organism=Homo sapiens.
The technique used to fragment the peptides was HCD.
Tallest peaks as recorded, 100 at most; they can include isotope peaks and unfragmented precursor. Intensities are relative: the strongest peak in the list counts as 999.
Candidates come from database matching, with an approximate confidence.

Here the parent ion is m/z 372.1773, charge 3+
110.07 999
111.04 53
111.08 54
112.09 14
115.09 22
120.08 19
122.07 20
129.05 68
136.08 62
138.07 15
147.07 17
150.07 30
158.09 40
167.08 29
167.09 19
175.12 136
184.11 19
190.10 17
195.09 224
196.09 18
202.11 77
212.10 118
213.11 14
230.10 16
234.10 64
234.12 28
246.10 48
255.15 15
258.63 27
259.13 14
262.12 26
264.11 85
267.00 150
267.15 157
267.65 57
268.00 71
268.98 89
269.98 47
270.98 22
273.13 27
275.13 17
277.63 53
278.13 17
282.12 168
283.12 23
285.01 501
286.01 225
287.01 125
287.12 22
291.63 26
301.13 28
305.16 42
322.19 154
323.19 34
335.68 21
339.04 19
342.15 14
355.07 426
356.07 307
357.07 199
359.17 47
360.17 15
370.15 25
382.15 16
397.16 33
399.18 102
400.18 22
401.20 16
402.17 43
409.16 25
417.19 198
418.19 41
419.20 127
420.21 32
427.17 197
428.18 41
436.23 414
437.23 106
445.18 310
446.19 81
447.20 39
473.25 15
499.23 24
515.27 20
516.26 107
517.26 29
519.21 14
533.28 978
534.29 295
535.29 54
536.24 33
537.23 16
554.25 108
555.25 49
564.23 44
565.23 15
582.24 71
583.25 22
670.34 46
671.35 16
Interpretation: HGSYHPNFR, probability 99%
Modified residues: none
Formula: C50H67N17O13
Mass error: -0.3 ppm
Intensity explained: 65%
Bond coverage: 7 of 8
Precursor neutral mass: 1113.510 Da
Ion assignments:
ion	m/z
imm. H	110.07
y4+	533.28
y3+	436.23
b4+	445.18
y4+ iso1	534.29
b2+	195.09
a4+	417.19
b4-H2O+	427.17
b3+	282.12
y4++	267.15
y2+	322.19
y1+	175.12
y3-NH3+	419.20
int. PN	212.10
a5+	554.25
y4-NH3+	516.26
y3+ iso1	437.23
b3-H2O+	264.11
b4+ iso1	446.19
b5+	582.24
imm. Y	136.08
y4++ iso1	267.65
imm. H iso1	111.08
y4+ iso2	535.29
a5+ iso1	555.25
int. PNF	359.17
y5+	670.34
b5-H2O+	564.23
y2-NH3+	305.16
a4+ iso1	418.19
b4-H2O+ iso1	428.18
y1-NH3+	158.09
y2+ iso1	323.19
y3-NH3+ iso1	420.21
y4-NH3+ iso1	517.26
int. YH	301.13
int. NF-CO	234.12
int. YH-CO	273.13
y4-NH3++	258.63
int. NF	262.12
b5++	291.63
b3+ iso1	283.12
b5+ iso1	583.25
y5++	335.68
y4-H2O+	515.27
int. PN-CO	184.11
imm. F	120.08
a2+	167.09
b2+ iso1	196.09
y5+ iso1	671.35
b5-H2O+ iso1	565.23
int. PN iso1	213.11
imm. R-NH3	112.09
y4-NH3++ iso1	259.13